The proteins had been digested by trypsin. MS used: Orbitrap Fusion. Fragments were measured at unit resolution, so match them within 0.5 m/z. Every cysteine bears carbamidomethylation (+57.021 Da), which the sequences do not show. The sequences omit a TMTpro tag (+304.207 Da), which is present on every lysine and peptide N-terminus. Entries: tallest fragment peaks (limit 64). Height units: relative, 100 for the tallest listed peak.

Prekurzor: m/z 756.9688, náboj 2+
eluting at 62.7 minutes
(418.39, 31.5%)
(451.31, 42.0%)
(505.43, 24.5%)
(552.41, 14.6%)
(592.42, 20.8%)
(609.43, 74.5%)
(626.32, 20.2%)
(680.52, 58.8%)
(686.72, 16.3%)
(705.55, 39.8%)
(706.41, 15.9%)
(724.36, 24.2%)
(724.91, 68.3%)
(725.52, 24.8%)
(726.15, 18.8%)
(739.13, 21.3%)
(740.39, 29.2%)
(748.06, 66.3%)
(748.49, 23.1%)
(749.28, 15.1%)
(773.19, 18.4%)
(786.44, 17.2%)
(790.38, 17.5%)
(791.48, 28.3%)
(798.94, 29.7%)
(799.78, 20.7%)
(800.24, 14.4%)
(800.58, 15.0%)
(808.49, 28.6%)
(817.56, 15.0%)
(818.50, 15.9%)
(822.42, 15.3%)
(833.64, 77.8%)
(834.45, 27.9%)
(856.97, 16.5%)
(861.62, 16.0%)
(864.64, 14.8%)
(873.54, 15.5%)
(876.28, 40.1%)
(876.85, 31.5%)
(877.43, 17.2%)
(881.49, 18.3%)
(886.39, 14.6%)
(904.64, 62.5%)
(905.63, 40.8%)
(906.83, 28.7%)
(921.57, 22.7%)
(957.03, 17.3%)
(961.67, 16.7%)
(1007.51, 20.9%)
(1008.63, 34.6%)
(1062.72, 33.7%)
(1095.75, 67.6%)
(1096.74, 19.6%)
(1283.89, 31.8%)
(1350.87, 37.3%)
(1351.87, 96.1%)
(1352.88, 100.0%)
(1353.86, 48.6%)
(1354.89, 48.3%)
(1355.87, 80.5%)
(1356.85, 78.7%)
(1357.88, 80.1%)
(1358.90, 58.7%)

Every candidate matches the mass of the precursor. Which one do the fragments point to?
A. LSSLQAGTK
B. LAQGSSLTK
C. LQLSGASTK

A fits best.

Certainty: 99%
Annotation:
ion	m/z
b1+	418.39
y1+	451.31
b2+	505.43
y2+	552.41
b3+	592.42
y3+	609.43
y4+	680.52
b4+	705.55
b4+ isotope	706.41
precursor-H2O++	748.06
y5+	808.49
b5+	833.64
b5+ isotope	834.45
b6+	904.64
b6+ isotope	905.63
y6+	921.57
b7+	961.67
y7+	1008.63
b8+	1062.72
y8+	1095.75
y8+ isotope	1096.74